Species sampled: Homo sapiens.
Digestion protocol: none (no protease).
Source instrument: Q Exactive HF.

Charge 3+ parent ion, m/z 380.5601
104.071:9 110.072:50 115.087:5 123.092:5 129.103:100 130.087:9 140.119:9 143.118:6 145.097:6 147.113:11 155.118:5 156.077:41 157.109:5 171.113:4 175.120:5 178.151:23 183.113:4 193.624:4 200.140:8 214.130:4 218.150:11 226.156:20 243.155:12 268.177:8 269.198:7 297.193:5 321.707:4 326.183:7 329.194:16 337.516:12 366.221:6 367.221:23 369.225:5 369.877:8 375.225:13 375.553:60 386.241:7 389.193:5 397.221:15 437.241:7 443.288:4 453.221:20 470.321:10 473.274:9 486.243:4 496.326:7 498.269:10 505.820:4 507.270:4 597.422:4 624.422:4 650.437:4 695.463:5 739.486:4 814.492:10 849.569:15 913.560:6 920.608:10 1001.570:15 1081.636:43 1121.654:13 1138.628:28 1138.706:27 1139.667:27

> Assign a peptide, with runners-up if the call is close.
GRKKTATAVAH 99%

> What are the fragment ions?
110.072 (immonium H) | 156.077 (y1) | 1139.667 (prec) | 397.221 (y4) | 498.269 (y5) | 470.321 (b4) | 814.492 (b8) | 326.183 (y3) | 913.560 (b9) | 321.707 (b6(2+)) | 214.130 (b2)